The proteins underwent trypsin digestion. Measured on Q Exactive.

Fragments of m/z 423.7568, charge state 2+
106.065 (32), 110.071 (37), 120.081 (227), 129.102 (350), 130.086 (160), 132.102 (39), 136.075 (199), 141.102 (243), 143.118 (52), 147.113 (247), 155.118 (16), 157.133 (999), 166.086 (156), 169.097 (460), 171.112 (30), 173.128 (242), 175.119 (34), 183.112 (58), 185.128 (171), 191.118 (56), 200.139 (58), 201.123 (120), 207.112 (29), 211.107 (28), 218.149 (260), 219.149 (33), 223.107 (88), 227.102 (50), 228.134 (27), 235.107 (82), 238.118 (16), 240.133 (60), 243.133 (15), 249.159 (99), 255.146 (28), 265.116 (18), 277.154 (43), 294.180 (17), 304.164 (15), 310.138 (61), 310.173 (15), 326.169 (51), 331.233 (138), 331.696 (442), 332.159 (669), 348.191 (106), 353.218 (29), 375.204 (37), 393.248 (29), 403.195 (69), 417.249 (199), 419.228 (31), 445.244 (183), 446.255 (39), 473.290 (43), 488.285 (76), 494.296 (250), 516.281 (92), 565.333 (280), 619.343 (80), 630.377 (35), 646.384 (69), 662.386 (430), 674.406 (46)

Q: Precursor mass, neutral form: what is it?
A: By the relation M = (m/z − 1.00728) × 2, M is 845.499 Da.

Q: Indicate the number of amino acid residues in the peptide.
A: It contains 8 residues.

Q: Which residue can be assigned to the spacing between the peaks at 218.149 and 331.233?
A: Gap of 113.084 observed, consistent with residue mass 113.084 for leucine or isoleucine (L/I).

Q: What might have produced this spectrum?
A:
- ALPAYIAK, probability 99%

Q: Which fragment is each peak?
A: 129.10: y1-H2O | 130.09: y1-NH3 | 136.08: imm. Y | 141.10: int PA-CO | 147.11: y1 | 157.13: a2 | 169.10: int PA | 185.13: b2 | 200.14: y2-H2O | 201.12: y2-NH3 | 207.11: int AY-CO | 218.15: y2 | 235.11: int AY | 249.16: int YI-CO | 277.15: int YI | 331.23: y3 | 331.70: y6++ | 332.16: int PAY | 348.19: int AYI | 353.22: b4 | 419.23: int AYIA | 445.24: int LPAY | 488.29: a5 | 494.30: y4 | 516.28: b5 | 565.33: y5 | 662.39: y6

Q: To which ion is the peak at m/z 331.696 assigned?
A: m/z 331.696 = y6++; the last 6 residues (PAYIAK), charge 2+.